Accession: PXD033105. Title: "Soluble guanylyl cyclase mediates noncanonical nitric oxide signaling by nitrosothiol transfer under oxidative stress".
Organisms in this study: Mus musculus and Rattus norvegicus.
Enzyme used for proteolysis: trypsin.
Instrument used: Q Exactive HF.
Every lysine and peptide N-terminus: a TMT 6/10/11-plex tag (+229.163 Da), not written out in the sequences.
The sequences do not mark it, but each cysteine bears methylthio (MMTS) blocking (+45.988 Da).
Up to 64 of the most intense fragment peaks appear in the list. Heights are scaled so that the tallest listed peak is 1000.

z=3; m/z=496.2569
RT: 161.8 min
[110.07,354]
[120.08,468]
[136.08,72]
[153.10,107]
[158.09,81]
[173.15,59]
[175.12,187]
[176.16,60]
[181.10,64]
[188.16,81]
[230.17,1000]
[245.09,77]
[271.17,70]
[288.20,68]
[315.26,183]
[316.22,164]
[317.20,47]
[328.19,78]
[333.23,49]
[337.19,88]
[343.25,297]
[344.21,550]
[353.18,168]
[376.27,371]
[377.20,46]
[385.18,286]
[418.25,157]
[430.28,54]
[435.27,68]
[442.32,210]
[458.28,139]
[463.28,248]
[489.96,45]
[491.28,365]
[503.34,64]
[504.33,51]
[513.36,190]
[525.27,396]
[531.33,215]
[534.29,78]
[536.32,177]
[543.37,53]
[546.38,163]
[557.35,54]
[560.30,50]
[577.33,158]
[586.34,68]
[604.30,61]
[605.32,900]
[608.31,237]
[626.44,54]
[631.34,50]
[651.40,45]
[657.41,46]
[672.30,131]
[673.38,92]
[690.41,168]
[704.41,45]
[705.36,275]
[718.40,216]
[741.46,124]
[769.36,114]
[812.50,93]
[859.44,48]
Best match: NFNLPM(+15.99)CK, probability 99%
Elemental formula: C59[13C]8H109N13[15N]2O16S3 | Calculated mass: 1485.7548 Da | Matched intensity: 58% | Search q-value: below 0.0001 | Measured neutral mass: 1485.749 Da | Residues the ladder does not order: none
Fragment matches:
120.08	Imm-F
230.17	cleaved tag
245.09	internal PM(+15.99)
316.22	a1
344.21	b1
353.18	y4-CH4SO++
376.27	y1
385.18	y4++
463.28	a2
491.28	b2
525.27	y2
577.33	a3
605.32	b3
608.31	y3-CH4SO
672.30	y3
690.41	a4
705.36	y4-CH4SO
718.40	b4
769.36	y4